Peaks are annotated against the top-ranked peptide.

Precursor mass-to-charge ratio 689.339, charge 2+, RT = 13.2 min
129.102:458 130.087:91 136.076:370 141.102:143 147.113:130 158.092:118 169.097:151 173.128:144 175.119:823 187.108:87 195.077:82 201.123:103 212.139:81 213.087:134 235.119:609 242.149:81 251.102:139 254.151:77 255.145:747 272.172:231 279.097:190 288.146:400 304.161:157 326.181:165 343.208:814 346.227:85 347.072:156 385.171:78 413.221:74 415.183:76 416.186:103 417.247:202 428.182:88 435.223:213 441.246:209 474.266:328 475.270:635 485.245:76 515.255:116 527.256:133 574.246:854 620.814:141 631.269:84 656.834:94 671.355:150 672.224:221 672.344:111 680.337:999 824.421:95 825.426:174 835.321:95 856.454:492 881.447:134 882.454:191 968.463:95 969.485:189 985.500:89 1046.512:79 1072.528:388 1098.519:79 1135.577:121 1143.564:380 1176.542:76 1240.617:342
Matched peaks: y1-NH3 158.092 | y1 175.119 | b2 235.119 | b3-H2O 288.146 | y2 304.161 | internal PASE 385.171 | y3 417.247 | y11^2+ 620.814 | prec-H2O^2+ 680.337 | y7 856.454 | y8-NH3 968.463 | y8 985.500 | y9 1072.528 | y10 1143.564 | y11 1240.617
Matches:
* HPASEPNLDLER	99%
PTMs: none | Formula: C58H92N18O21 | Theoretical neutral mass: 1376.6684 Da | Share of listed intensity explained: 36% | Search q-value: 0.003 | Source protein: Microtubule-actin cross-linking factor 1, isoforms 1/2/3/4 (Macf1, Q9QXZ0) | Location: 1233-1244 | Protein's organism: Mus musculus

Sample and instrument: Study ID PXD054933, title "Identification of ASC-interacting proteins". Sample from Mus musculus. Immunoprecipitation-mass spectrometry with an anti-ASC antibody was used to find proteins that interact with ASC during NLRP3 inflammasome stimulation. Wild-type and Asc knockout mouse bone marrow-derived macrophages were stimulated with LPS and ATP. The knockout IP serves as the background control. Sample details: material: bone marrow-derived macrophages; genotype: wild type; treatment: LPS plus ATP; dose: LPS 500 ng/mL, ATP 5 mM; extract: anti-ASC immunoprecipitation. The proteins underwent trypsin digestion. Fragmentation was carried out by HCD, with Q Exactive HF as the instrument.